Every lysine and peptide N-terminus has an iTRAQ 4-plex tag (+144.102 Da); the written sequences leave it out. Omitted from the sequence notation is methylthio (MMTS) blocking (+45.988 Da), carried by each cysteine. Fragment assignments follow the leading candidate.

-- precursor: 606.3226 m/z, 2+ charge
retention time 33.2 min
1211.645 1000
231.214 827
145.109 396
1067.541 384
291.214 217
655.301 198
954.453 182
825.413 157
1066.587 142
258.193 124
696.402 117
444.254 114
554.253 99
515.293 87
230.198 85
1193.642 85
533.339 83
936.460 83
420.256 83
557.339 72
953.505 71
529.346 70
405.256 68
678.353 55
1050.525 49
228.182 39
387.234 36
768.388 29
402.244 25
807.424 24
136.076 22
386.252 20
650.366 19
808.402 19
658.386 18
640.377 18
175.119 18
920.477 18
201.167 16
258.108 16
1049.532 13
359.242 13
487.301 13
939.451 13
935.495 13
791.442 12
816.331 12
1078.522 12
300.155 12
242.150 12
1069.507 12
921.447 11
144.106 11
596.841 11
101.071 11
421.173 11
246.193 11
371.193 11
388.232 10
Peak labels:
291.214,y1+
405.256,y2+
554.253,y3+
655.301,y4+
768.388,y5+
825.413,y6+
954.453,y7+
258.193,b1+
387.234,b2+
444.254,b3+
557.339,b4+
658.386,b5+
388.232,y2-NH3+
640.377,b5-H2O+
230.198,a1+
359.242,a2+
529.346,a4+
300.155,internal EGI
145.109,tag ion
Proposed peptide: LEGITCNK
How sure: 99%
Competing matches: nothing close
Modifications: only the fixed ones
Molecular formula: C45[13C]6H90N12[15N]2O15S2
Error: +1.1 ppm
Share of listed intensity explained: 35%
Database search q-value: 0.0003
Measured neutral mass: 1210.631 Da
Likely also present: LQEYLEK (2+), giving b2+ 386.252, y2+ 420.256, b3+ 515.293, y3+ 533.339, b4+ 678.353, y4+ 696.402, b5+ 791.442, b6+ 920.477, y6+ 953.505

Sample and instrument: Organisms in this study: Triticum aestivum and Triticum turgidum subsp. durum. Sample conditions: material: wholemeal flour (grain); extract: total extractable protein (50% 1-propanol, Tris-HCl, DTT), tryptic peptides; itraq mix: control cultivar (114, 116) and ATI-silenced line (115, 117). enzyme=trypsin. Spectra from Q Exactive HF.